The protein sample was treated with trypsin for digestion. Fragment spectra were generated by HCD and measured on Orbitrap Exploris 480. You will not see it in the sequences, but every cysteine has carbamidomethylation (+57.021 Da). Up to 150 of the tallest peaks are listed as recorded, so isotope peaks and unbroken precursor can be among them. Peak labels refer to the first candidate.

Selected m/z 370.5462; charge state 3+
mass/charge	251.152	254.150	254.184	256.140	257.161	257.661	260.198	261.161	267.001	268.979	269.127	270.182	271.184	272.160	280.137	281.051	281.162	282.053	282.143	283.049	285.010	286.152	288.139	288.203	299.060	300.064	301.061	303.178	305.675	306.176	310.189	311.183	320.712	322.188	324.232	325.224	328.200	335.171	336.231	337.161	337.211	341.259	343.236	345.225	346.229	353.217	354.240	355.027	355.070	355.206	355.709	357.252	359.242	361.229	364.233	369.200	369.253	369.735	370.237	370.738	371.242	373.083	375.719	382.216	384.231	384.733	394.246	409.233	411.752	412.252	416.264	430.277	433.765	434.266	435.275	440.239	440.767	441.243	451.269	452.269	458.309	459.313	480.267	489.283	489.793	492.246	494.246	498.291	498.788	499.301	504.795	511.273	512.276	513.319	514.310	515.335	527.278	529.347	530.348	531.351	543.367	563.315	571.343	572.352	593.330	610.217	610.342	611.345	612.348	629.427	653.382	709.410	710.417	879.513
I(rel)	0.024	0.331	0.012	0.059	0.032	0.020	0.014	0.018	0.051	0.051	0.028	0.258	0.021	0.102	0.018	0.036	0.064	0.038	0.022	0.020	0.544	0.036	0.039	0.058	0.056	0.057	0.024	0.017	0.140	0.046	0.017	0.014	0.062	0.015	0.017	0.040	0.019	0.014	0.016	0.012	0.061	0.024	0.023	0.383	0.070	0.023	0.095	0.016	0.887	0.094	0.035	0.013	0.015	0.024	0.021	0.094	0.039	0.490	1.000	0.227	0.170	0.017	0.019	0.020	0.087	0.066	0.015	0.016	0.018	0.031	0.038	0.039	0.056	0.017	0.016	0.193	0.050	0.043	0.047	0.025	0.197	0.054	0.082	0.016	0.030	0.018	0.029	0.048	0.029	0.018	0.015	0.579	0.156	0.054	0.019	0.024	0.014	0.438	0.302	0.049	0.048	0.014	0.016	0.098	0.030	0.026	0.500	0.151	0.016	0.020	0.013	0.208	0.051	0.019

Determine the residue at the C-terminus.
Arginine, R.

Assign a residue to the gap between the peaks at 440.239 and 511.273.
The gap is 71.034, which matches alanine (A), residue mass 71.037.

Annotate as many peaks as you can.
mz,ion
440.239,y4
511.273,y5 +A
256.140,y5 2+
610.342,y6 +V
305.675,y6 2+
709.410,y7 +V
355.206,y7 2+
411.752,y8 2+ +L
879.513,y9 +G
489.793,y10 2+ +V
288.139,b3 +MVG
494.246,y5-NH3
270.182,int. VGL
337.161,int. AAHG
369.253,int. VGLV
271.184,int. VGL isotope
306.176,y6 2+ isotope
355.709,y7 2+ isotope
441.243,y4 isotope
512.276,y5 isotope
611.345,y6 isotope
612.348,y6 2nd isotope
710.417,y7 isotope

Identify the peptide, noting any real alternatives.
MVGLVVAAHGR, confident, 98%

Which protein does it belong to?
PTS system, mannose/fructose/sorbose family, IIA component (MXAN_6535, Q1CY66), residues 1 to 11.